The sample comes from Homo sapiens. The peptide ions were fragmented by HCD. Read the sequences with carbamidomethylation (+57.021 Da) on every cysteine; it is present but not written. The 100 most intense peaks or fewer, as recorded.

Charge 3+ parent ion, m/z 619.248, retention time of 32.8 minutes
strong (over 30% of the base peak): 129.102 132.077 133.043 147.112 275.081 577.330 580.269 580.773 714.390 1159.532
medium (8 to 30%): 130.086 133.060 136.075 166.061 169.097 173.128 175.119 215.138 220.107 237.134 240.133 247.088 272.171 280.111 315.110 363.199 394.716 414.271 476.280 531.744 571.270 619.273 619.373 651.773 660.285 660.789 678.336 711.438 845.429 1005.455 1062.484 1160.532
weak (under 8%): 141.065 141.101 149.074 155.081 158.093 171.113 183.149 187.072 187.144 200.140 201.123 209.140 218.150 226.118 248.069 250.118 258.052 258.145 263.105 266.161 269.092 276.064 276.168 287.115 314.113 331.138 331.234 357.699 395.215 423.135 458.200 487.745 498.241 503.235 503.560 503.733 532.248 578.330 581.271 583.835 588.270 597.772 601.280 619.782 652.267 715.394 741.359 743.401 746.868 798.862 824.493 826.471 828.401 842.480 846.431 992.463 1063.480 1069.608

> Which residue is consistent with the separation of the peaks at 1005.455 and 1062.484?
The interval measures 57.029 and matches glycine (G), residue mass 57.021.

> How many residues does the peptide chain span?
It has 15 residues.

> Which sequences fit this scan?
NCFDCPGCMHTLSTR, 99%

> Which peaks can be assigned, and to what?
133.04 C(cam) immonium; 158.09 y1-NH3; 175.12 y1; 247.09 a2; 258.05 b2-NH3; 275.08 b2; 276.17 y2; 315.11 CPG internal; 357.70 y6^2; 363.20 y3; 423.14 CFD internal; 476.28 y4; 503.24 y8^2; 503.73 y8^2 13C; 531.74 y9^2; 532.25 y9^2 13C; 571.27 y10-H2O^2; 577.33 y5; 578.33 y5 13C; 580.27 y10^2; 580.77 y10^2 13C; 581.27 y10^2 13C2; 651.77 y11-NH3^2; 660.29 y11^2; 660.79 y11^2 13C; 714.39 y6; 715.39 y6 13C; 828.40 y7-NH3; 845.43 y7; 846.43 y7 13C; 1005.46 y8; 1062.48 y9; 1063.48 y9 13C; 1159.53 y10; 1160.53 y10 13C